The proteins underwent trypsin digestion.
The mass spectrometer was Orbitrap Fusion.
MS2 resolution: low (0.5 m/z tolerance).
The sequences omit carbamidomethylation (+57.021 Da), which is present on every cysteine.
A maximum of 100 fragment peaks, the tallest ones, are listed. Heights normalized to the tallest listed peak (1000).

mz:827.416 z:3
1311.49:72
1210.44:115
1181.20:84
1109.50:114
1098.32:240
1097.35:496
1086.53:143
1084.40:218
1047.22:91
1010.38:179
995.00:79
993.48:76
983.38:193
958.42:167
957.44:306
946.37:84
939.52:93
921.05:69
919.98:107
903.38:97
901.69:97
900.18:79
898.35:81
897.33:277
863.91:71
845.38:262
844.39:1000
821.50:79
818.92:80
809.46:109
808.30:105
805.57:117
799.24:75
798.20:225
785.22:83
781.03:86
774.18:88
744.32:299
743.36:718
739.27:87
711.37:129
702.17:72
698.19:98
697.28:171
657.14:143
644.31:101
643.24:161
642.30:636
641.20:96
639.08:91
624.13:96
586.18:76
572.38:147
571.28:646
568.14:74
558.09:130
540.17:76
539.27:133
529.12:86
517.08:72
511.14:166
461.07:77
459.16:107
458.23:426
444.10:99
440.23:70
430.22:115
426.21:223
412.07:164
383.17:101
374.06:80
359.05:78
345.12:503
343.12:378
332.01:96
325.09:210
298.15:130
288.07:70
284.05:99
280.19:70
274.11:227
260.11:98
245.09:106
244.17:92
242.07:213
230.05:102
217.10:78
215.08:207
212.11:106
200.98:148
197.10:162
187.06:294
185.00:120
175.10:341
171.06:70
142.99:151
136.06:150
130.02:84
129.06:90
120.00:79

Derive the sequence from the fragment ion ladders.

With a charge of 3+, the precursor at m/z 827.416 amounts to 2479.226 Da as a neutral molecule.

y series from the C-terminal end, starting value H2O + H+ (19.018):
y1 175.10: +156.08 = R
y2 274.11: +99.01 = V
y3 345.12: +71.01 = A
y4 458.23: +113.11 = L/I
y5 571.28: +113.05 = L/I
y6 642.30: +71.02 = A
y7 743.36: +101.06 = T
y8 844.39: +101.03 = T
y9 957.44: +113.05 = L/I
y10 1086.53: +129.09 = E
Spacing between the final y ion and MH+: 1393.70 = a stretch of undetermined residues

b ladder, read from the N-terminal end, beginning with a proton (1.007):
b2 142.99: +141.98 = possibly A + A
b3 242.07: +99.08 = V
b4 343.12: +101.05 = T
b5 529.12: +186.00 = W
b6 586.18: +57.06 = G
b7 657.14: +70.96 = A
b8 785.22: +128.08 = K/Q
b9 900.18: +114.96 = D

The complement of y 1086.53 lies 494.53 from b 900.18: a stretch of undetermined residues

So far the sequence reads (141.98 Da)VTWGA(K/Q)D(494.53 Da)ELTTALLAVR, with masses in place of the unread parts. L = Leu or Ile.

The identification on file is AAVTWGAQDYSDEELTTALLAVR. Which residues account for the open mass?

AA accounts for the 141.98 gap (calc. 142.074).
YSDE accounts for the 494.53 gap (calc. 494.165).
Whole peptide: calculated 2479.223 Da, measured 2479.226.

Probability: 99%
Ion assignments: 175.10 y1, 274.11 y2, 345.12 y3, 458.23 y4, 571.28 y5, 642.30 y6, 743.36 y7, 844.39 y8, 957.44 y9, 1086.53 y10, 142.99 b2, 242.07 b3, 343.12 b4, 529.12 b5, 586.18 b6, 657.14 b7, 785.22 b8, 900.18 b9, 818.92 b15^2, 919.98 b17^2, 440.23 y4-H2O, 325.09 b4-H2O, 511.14 b5-H2O, 568.14 b6-H2O, 946.37 b18-H2O^2, 939.52 y9-H2O or y17-NH3^2, 821.50 p-H2O^3, 136.06 imm(Y), 459.16 y4+i, 572.38 y5+i, 643.24 y6+i, 744.32 y7+i, 845.38 y8+i, 958.42 y9+i